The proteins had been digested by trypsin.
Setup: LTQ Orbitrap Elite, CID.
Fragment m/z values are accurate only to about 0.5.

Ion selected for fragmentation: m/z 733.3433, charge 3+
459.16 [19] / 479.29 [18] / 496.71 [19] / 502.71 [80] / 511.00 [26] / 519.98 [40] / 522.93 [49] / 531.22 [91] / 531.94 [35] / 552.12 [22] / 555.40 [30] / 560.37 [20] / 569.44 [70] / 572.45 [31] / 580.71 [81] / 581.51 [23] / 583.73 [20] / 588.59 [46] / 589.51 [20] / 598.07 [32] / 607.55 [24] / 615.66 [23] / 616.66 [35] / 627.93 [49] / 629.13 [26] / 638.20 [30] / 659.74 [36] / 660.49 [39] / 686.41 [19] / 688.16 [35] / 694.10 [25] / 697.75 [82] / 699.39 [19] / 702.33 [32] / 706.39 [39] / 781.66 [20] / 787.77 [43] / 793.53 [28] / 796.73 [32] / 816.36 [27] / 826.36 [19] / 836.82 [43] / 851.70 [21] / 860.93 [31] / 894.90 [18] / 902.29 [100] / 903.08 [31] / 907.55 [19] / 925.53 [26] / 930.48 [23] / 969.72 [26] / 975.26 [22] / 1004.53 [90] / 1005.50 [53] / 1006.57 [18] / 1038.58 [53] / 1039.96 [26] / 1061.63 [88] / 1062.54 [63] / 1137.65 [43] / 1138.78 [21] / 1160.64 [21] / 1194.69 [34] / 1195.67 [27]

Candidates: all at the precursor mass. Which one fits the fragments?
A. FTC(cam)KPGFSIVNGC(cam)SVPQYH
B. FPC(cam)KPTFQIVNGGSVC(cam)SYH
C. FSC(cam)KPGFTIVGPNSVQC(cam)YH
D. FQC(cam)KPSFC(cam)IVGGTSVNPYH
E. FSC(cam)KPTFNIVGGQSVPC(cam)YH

C, peptide FSC(cam)KPGFTIVGPNSVQC(cam)YH. b and y ions matched in the spectrum: 10 for A, 3 for B, 22 for C, 2 for D and 8 for E.

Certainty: 99%
Peaks accounted for: [(479.29, "y3"), (706.39, "y5"), (793.53, "y6"), (1004.53, "y8"), (1061.63, "y9"), (531.22, "y9(2+)"), (1160.64, "y10"), (580.71, "y10(2+)"), (688.16, "y12(2+)"), (925.53, "b8"), (1038.58, "b9"), (519.98, "b9(2+)"), (1137.65, "b10"), (569.44, "b10(2+)"), (1194.69, "b11"), (598.07, "b11(2+)"), (796.73, "b15(2+)"), (511.00, "b9-18(2+)"), (560.37, "b10-18(2+)"), (851.70, "b16-18(2+)"), (907.55, "y7 or b8-18"), (1005.50, "y8+i"), (1062.54, "y9+i"), (1138.78, "b10+i"), (1195.67, "b11+i")]